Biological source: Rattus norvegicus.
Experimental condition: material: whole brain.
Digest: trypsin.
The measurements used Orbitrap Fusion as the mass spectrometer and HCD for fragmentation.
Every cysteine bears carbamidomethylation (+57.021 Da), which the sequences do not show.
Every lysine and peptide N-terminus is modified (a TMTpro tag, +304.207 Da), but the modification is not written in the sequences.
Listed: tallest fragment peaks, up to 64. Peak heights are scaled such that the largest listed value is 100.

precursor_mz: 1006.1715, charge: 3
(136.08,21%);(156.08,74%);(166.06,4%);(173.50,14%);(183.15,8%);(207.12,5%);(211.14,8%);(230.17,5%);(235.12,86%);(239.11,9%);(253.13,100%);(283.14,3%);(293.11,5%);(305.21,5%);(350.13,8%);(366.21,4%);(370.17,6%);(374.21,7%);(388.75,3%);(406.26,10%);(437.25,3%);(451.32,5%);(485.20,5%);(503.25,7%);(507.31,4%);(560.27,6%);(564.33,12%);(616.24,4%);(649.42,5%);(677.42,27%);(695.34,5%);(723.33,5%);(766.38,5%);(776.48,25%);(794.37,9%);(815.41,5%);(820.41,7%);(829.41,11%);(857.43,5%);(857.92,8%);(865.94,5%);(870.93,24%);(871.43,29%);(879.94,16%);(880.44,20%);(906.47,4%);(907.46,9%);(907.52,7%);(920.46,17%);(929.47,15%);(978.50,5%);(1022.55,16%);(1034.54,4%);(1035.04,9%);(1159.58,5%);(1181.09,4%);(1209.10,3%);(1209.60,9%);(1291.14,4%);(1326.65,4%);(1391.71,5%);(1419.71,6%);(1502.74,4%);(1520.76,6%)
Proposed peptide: HPCEDIFGVQLEGAFPDTM[Oxidation]TK
Estimated probability: 60%
Lower-ranked matches: none
Precursor neutral mass: 3015.493 Da
Fragment matches: {"y1": 451.32, "y12-H2O++": 820.41, "y12++": 829.41, "y14++": 907.46, "y7": 1159.58}